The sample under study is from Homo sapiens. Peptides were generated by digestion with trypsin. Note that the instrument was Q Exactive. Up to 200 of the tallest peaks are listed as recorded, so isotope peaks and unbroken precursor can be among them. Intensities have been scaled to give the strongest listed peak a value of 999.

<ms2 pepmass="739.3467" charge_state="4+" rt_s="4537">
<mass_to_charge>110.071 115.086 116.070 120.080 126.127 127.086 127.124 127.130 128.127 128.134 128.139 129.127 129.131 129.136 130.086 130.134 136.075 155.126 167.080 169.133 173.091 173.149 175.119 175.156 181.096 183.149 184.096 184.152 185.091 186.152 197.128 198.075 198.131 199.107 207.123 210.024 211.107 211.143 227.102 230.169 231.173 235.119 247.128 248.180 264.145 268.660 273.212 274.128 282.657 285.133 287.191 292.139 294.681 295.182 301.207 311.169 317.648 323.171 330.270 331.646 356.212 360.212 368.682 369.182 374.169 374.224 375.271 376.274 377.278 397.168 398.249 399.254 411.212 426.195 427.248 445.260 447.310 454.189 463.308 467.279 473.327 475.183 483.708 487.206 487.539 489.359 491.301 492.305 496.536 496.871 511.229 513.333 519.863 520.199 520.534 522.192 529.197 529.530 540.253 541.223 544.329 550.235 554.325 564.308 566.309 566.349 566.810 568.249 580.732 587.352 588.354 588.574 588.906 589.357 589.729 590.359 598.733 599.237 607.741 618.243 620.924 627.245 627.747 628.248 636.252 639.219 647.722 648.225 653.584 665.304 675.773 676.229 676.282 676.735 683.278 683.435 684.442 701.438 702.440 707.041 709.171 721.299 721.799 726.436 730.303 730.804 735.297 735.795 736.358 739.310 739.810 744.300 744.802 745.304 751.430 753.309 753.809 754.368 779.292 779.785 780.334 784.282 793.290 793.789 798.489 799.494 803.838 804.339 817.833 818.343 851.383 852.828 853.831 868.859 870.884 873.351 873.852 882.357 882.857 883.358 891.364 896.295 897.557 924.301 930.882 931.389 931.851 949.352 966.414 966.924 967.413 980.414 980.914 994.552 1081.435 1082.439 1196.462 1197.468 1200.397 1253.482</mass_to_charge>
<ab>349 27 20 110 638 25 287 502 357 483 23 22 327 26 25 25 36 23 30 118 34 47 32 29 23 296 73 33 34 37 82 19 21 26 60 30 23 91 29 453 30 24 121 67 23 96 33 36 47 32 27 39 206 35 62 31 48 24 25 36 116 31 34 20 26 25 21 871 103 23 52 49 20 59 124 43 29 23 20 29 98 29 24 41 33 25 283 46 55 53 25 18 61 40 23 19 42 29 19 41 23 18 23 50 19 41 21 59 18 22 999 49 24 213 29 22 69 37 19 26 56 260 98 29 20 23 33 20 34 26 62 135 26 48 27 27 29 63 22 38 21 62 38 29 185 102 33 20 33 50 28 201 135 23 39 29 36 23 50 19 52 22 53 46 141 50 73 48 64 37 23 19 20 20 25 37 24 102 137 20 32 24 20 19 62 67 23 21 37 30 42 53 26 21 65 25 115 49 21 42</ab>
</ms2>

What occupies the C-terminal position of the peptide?
K, lysine.

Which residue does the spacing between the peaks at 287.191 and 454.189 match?
The gap equals 166.998 and corresponds to serine (S) with phosphorylation, which has a residue mass of 166.998.

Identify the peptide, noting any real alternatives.
[TMT6plex]-GS[Phospho]AHGDDDDDGPHFEPVVPLPDK[TMT6plex]
Est. probability: 99%

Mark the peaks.
110.071 -> H immonium; 120.080 -> F immonium; 126.127 -> reporter ion; 127.124 -> reporter ion; 127.130 -> reporter ion; 128.127 -> reporter ion; 128.134 -> reporter ion; 128.139 -> reporter ion; 129.127 -> reporter ion; 129.131 -> reporter ion; 129.136 -> reporter ion; 130.134 -> reporter ion; 169.133 -> PV-CO internal; 183.149 -> PL-CO internal; 184.152 -> PL-CO internal isotope; 197.128 -> PV internal; 198.131 -> PV internal isotope; 199.107 -> EP-CO internal; 207.123 -> PH-CO internal; 211.143 -> PL internal; 227.102 -> EP internal; 230.169 -> intact tag; 231.173 -> intact tag isotope; 235.119 -> PH internal; 282.657 -> b4-H3PO4++; 285.133 -> HF internal; 287.191 -> b1+; 292.139 -> GPH internal; 294.681 -> y3++; 295.182 -> y3++ isotope; 311.169 -> b5-H3PO4++; 331.646 -> b4++; 356.212 -> b2-H3PO4+; 368.682 -> b6-H3PO4++; 369.182 -> b6-H3PO4++ isotope; 374.169 -> FEP internal; 376.274 -> y1+; 377.278 -> y1+ isotope; 426.195 -> a2+; 427.248 -> b3-H3PO4+; 454.189 -> b2+; 475.183 -> b7++; 483.708 -> b8-H3PO4++; 491.301 -> y2+; 492.305 -> y2+ isotope; 511.229 -> PHFE internal; 529.197 -> b13+++; 529.530 -> b13+++ isotope; 541.223 -> b9-H3PO4++; 564.308 -> b4-H3PO4+; 588.354 -> y3+; 589.357 -> y3+ isotope; 590.359 -> y3+ 2nd isotope; 598.733 -> b10-H3PO4++; 599.237 -> b10-H3PO4++ isotope; 627.245 -> b11-H3PO4++; 627.747 -> b11-H3PO4++ isotope; 628.248 -> b11-H3PO4++ 2nd isotope; 647.722 -> b10++; 648.225 -> b10++ isotope; 653.584 -> b16+++; 675.773 -> b12-H3PO4++; 676.229 -> b11++; 676.735 -> b11++ isotope; 701.438 -> y4+; 702.440 -> y4+ isotope; 736.358 -> b6-H3PO4+; 744.300 -> b13-H3PO4++; 744.802 -> b13-H3PO4++ isotope; 745.304 -> b13-H3PO4++ 2nd isotope; 784.282 -> b13-H2O++; 793.290 -> b13++; 793.789 -> b13++ isotope; 798.489 -> y5+; 799.494 -> y5+ isotope; 817.833 -> b14-H3PO4++; 851.383 -> b7-H3PO4+; 882.357 -> b15-H3PO4++; 882.857 -> b15-H3PO4++ isotope; 883.358 -> b15-H3PO4++ 2nd isotope; 897.557 -> y6+; 930.882 -> b16-H3PO4++; 931.389 -> b16-H3PO4++ isotope; 949.352 -> b7+; 966.414 -> b8-H3PO4+; 967.413 -> b8-H3PO4+ isotope; 980.414 -> b17-H3PO4++; 980.914 -> b17-H3PO4++ isotope; 1081.435 -> b9-H3PO4+; 1082.439 -> b9-H3PO4+ isotope; 1196.462 -> b10-H3PO4+; 1197.468 -> b10-H3PO4+ isotope; 1253.482 -> b11-H3PO4+